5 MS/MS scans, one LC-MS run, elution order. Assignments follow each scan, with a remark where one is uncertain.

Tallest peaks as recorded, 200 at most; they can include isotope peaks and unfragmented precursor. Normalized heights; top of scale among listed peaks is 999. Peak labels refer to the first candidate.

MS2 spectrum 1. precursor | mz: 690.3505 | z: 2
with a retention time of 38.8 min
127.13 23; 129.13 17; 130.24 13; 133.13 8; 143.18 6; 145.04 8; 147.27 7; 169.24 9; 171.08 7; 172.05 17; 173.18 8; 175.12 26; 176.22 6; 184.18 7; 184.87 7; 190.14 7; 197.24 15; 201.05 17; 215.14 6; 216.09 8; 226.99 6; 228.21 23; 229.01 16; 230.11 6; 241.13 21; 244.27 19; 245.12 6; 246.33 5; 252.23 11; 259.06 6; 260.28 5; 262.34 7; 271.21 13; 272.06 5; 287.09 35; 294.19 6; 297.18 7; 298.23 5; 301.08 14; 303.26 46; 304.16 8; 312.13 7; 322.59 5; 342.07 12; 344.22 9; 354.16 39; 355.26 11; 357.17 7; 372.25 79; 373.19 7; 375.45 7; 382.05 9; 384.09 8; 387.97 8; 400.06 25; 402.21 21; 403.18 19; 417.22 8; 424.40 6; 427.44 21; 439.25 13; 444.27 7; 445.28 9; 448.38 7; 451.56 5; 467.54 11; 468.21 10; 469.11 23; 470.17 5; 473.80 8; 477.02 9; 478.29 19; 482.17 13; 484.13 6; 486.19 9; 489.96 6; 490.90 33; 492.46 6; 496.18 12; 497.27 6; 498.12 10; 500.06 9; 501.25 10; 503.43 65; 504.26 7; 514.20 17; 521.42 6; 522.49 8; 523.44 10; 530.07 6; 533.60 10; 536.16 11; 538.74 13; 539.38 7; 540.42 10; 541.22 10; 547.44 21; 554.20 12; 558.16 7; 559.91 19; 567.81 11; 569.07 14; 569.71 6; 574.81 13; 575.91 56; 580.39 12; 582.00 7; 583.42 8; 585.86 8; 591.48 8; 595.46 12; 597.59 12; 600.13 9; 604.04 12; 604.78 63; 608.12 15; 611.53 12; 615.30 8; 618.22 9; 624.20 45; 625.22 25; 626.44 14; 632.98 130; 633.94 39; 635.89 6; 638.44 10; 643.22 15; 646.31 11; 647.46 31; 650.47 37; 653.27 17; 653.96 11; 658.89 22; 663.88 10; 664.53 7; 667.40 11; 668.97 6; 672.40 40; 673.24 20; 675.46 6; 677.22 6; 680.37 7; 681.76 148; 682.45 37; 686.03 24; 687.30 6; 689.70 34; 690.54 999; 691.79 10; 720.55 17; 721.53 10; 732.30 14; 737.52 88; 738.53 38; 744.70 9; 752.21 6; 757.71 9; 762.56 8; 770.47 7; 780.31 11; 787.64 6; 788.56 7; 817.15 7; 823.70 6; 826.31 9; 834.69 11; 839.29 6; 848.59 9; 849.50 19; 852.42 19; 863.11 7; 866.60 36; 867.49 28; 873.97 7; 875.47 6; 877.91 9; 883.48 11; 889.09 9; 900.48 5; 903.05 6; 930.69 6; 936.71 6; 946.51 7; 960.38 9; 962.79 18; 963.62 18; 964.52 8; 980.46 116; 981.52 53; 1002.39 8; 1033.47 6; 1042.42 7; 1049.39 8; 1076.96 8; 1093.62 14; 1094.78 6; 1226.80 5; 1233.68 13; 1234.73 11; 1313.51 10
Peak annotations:
* 303.26 = y2 +RK
* 402.21 = y3 +V
* 503.43 = y4 +T
* 650.47 = y5 +F
* 737.52 = y6 +S
* 866.60 = y7 +E
* 980.46 = y8 +N
* 490.90 = y8 2+
* 1093.62 = y9 +L
* 547.44 = y9 2+
* 575.91 = y10 2+ +G
* 604.78 = y11 2+ +G
* 632.98 = y12 2+ +G
* 287.09 = b4
* 514.20 = b6 +LN
* 643.22 = b7 +E
* 1233.68 = b12
* 129.13 = y1-H2O
* 496.18 = b6-H2O
* 372.25 = a5
* 681.76 = precursor-H2O 2+
* 504.26 = y4 isotope
* 738.53 = y6 isotope
* 981.52 = y8 isotope
* 1094.78 = y9 isotope
* 1234.73 = b12 isotope
Leading candidate: N[Deamidated]GGGLNESFTVRK
Est. probability: 98%
Other possibilities: n/a

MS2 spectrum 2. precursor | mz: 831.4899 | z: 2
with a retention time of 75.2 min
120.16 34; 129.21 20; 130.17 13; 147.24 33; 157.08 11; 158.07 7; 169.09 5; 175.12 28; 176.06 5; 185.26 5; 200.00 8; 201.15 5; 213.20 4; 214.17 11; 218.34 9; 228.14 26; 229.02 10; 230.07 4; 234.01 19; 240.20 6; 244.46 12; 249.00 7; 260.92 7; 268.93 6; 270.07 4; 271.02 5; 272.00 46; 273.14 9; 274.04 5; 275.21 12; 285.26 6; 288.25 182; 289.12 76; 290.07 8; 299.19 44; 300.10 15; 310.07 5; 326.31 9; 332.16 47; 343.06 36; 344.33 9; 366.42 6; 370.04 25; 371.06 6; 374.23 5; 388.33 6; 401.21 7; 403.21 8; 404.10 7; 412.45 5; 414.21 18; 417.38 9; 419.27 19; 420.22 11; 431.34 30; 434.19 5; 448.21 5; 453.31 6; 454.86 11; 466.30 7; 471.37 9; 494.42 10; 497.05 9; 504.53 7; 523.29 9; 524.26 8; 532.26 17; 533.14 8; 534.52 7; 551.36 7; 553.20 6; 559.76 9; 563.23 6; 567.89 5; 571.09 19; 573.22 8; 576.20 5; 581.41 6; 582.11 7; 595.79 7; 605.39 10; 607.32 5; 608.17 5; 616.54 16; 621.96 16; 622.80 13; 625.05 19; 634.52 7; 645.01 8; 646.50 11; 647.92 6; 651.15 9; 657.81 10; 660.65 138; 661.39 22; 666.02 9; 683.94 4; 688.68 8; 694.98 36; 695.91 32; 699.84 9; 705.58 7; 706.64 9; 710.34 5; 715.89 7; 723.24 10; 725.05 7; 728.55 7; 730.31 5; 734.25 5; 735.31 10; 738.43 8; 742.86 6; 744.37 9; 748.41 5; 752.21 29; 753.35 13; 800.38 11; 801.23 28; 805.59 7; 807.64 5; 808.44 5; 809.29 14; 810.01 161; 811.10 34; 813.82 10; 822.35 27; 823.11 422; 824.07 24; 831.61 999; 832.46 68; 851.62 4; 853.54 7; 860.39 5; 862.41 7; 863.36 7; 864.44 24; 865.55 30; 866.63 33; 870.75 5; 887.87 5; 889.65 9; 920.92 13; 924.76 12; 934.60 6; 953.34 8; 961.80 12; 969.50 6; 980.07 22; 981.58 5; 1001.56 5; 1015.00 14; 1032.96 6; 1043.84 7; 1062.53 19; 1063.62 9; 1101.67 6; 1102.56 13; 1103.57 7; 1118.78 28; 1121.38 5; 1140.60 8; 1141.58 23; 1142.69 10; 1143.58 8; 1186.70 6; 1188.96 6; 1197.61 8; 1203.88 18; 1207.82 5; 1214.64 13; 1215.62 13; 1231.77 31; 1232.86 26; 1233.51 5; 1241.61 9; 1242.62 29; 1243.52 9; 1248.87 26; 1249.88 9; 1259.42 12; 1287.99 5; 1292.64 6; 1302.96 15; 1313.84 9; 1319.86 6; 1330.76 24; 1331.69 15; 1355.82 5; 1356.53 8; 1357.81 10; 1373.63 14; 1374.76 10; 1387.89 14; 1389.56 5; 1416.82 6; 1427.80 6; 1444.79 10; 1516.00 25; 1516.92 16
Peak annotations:
* 147.24 = y1 +K
* 218.34 = y2 +A
* 275.21 = y3 +G
* 332.16 = y4 +G
* 431.34 = y5 +V
* 924.76 = y10
* 1248.87 = y13 +PAR
* 660.65 = y14 2+ +A
* 214.17 = b2 +[Carbamyl]-GL
* 343.06 = b3 +E
* 1118.78 = b11
* 1330.76 = b13 +IV
* 1387.89 = b14 +G
* 1444.79 = b15 +G
* 1516.00 = b16 +A
* 1313.84 = b13-NH3
* 1249.88 = y13 isotope
* 1331.69 = b13 isotope
* 1516.92 = b16 isotope
Leading candidate: [Carbamyl]-GLEAPARPVIAIVGGAK
Est. probability: 70%
Other possibilities: something else (confidence 30%)

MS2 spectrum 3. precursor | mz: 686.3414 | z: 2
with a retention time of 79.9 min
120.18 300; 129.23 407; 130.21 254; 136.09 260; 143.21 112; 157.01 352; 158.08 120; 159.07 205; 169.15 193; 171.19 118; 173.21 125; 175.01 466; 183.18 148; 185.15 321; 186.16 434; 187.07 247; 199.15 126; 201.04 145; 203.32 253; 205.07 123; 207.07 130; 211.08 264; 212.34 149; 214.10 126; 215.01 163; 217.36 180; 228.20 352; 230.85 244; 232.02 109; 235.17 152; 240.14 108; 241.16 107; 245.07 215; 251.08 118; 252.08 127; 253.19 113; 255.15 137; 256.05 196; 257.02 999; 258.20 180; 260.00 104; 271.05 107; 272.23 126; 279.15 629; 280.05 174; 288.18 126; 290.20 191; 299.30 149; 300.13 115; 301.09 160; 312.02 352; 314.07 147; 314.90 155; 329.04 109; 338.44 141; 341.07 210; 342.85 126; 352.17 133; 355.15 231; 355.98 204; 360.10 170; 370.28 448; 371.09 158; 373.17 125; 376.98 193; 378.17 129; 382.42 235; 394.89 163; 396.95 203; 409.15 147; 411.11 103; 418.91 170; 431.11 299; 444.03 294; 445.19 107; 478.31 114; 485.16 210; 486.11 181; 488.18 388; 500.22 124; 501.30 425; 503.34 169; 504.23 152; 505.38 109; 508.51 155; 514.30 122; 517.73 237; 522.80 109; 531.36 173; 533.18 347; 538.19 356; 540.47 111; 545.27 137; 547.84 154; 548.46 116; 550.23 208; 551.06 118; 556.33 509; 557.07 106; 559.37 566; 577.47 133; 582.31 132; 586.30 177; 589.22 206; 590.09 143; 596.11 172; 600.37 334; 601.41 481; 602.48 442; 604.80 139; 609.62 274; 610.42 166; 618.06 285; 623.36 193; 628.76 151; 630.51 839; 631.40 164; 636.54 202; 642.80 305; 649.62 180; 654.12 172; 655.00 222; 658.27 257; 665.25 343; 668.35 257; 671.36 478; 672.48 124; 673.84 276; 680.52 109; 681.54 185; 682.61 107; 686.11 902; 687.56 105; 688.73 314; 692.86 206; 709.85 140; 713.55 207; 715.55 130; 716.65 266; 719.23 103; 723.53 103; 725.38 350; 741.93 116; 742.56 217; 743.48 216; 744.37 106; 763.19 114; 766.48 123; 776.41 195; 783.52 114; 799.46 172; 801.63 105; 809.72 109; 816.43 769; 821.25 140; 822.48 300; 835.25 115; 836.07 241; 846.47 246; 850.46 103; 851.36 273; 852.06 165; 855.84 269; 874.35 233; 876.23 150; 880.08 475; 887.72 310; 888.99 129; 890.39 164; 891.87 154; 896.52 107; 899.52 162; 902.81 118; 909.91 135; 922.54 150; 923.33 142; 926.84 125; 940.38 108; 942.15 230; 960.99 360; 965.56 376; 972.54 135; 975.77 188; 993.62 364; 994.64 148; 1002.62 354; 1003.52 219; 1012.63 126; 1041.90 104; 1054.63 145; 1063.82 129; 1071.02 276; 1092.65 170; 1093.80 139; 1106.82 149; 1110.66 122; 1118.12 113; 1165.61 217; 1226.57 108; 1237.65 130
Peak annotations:
* 175.01 = y1 +R
* 488.18 = y4 +QNA
* 559.37 = y5 +A
* 630.51 = y6 +A
* 816.43 = y7 +W
* 887.72 = y8 +A
* 1002.62 = y9 +D
* 186.16 = b2 +[Carbamyl]-AA
* 257.02 = b3 +A
* 370.28 = b4 +L
* 485.16 = b5 +D
* 556.33 = b6 +A
* 742.56 = b7 +W
* 1012.63 = b10 +AAQ
* 228.20 = y2-H2O
* 352.17 = b4-H2O
* 159.07 = imm(W)
* 371.09 = b4 isotope
* 631.40 = y6 isotope
* 1003.52 = y9 isotope
Leading candidate: [Carbamyl]-AAALDAWAAQNAR
Est. probability: 90%
Other possibilities: n/a

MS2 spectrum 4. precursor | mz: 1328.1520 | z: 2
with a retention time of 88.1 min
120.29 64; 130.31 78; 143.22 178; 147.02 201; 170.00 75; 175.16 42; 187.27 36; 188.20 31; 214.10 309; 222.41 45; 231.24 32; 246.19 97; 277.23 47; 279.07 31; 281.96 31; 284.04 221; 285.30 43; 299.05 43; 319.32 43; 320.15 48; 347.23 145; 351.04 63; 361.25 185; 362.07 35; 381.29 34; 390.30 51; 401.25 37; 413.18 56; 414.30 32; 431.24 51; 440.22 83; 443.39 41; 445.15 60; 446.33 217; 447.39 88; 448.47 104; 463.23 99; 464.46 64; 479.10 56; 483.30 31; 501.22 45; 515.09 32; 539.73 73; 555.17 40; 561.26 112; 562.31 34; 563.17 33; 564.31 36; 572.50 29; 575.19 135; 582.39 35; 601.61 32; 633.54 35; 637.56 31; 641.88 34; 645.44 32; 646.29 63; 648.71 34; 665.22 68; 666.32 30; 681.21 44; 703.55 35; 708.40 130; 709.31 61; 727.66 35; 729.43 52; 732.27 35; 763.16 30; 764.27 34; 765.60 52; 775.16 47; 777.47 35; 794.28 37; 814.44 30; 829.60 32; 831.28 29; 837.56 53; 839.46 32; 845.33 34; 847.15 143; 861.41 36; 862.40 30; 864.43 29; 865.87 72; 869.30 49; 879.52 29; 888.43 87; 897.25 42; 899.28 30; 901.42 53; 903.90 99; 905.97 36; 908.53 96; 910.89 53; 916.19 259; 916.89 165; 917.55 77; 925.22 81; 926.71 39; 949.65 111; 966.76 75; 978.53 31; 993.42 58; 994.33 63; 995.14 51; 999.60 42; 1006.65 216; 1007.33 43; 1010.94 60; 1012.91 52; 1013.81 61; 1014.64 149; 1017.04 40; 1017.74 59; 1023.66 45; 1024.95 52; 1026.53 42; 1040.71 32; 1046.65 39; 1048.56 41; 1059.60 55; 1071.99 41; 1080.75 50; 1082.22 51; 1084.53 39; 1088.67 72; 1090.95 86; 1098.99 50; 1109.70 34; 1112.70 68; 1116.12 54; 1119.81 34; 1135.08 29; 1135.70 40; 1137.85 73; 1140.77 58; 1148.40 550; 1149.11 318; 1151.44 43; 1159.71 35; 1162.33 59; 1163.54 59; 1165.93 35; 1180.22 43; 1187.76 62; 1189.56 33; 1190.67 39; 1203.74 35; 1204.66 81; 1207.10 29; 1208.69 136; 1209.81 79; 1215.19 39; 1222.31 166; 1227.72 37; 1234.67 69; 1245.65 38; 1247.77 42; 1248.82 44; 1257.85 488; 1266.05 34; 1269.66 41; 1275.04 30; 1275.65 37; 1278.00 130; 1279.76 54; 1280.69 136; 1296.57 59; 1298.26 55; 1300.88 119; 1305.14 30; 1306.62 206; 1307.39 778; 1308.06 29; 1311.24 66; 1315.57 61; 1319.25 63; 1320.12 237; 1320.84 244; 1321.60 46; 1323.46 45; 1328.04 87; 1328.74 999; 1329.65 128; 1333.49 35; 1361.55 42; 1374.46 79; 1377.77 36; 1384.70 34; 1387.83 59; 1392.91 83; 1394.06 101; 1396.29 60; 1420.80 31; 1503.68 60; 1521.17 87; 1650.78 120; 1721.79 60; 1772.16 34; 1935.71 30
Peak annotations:
* 147.02 = y1 +K
* 246.19 = y2 +V
* 347.23 = y3 +T
* 446.33 = y4 +V
* 561.26 = y5 +D
* 708.40 = y6 +F
* 837.56 = y7 +E
* 908.53 = y8 +A
* 1023.66 = y9 +D
* 1208.69 = y11 +GK
* 1279.76 = y12 +A
* 1392.91 = y13 +L
* 925.22 = y17 2+
* 1148.40 = y21 2+
* 143.22 = b1 +[Carbamyl]-V
* 214.10 = b2 +A
* 361.25 = b3 +F
* 1190.67 = y11-H2O
* 916.19 = y17-H2O 2+
* 440.22 = b4-H2O
* 917.55 = b8-H2O
* 1245.65 = b11-H2O
* 978.53 = a9
* 1006.65 = b9 or y18 2+
* 1319.25 = precursor-H2O 2+
* 1320.12 = precursor-NH3 2+
* 120.29 = imm(F)
* 362.07 = b3 isotope
* 447.39 = y4 isotope
* 562.31 = y5 isotope
* 709.31 = y6 isotope
* 1209.81 = y11 isotope
Leading candidate: [Carbamyl]-VAFPADYQAEQLAGKDAEFDVTVK
Est. probability: 90%
Other possibilities: n/a

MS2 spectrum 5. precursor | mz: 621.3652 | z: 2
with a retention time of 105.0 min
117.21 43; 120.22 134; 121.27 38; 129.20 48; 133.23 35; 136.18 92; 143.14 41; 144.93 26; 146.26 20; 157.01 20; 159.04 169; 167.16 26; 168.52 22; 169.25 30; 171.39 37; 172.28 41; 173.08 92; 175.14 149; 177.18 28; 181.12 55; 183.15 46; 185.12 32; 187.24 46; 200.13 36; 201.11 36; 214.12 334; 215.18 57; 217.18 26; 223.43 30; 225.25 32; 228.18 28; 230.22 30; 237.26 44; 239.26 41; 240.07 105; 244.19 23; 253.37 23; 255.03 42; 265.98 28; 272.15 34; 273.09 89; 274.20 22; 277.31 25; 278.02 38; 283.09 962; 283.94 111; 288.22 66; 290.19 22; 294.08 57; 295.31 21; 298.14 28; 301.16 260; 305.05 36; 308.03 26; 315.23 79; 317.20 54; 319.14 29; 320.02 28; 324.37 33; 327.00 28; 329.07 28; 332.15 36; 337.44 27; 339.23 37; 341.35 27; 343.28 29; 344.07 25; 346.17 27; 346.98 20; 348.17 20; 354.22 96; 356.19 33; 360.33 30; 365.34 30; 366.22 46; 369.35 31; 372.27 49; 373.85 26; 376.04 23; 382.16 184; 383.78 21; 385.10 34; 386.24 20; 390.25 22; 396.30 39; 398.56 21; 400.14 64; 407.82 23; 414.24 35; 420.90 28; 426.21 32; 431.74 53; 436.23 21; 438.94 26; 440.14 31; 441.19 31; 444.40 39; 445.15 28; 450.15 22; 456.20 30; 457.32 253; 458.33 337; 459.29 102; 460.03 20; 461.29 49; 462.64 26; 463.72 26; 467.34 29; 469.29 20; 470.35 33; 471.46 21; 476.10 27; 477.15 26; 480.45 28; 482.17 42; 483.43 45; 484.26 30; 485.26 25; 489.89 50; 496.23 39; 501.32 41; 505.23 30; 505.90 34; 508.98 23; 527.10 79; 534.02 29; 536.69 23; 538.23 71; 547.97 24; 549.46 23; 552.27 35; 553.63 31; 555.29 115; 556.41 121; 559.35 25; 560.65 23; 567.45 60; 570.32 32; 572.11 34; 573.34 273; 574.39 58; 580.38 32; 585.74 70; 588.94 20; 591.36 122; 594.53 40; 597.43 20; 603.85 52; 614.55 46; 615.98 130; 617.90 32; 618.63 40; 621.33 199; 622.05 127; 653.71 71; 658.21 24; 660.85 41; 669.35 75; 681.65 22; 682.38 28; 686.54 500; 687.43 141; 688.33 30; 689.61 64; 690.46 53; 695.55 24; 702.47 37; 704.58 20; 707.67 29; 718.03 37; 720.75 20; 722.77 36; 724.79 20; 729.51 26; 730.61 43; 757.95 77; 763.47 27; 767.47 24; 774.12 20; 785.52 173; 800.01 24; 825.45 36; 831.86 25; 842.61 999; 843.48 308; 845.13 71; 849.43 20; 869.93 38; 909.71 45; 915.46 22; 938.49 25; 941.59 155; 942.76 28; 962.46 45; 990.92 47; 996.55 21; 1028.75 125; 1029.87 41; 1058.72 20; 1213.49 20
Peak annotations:
* 175.14 = y1 +R
* 288.22 = y2 +I
* 458.33 = y4 +GL
* 573.34 = y5 +D
* 686.54 = y6 +I
* 785.52 = y7 +V
* 842.61 = y8 +G
* 941.59 = y9 +V
* 1028.75 = y10 +S
* 214.12 = b2 +[Carbamyl]-GL
* 301.16 = b3 +S
* 400.14 = b4 +V
* 457.32 = b5 +G
* 556.41 = b6 +V
* 555.29 = y5-H2O
* 283.09 = b3-H2O
* 382.16 = b4-H2O
* 273.09 = a3
* 372.27 = a4
* 459.29 = y4 isotope
* 574.39 = y5 isotope
* 687.43 = y6 isotope
* 843.48 = y8 isotope
* 942.76 = y9 isotope
* 1029.87 = y10 isotope
Leading candidate: [Carbamyl]-GLSVGVIDGLIR
Est. probability: 85%
Other possibilities: something else (confidence 15%)

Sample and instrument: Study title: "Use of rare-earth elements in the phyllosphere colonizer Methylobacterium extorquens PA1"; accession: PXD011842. The sample was prepared from Methylorubrum extorquens PA1. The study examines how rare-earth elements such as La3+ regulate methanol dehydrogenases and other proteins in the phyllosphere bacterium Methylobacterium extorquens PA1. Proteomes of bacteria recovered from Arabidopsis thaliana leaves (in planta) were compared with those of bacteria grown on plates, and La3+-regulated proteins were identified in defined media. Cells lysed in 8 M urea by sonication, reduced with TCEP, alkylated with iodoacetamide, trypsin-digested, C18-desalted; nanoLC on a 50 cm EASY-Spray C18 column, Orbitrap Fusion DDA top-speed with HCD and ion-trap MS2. Digestion was done with trypsin. Setup: Orbitrap Fusion, HCD. Fragment m/z values are accurate only to about 0.5.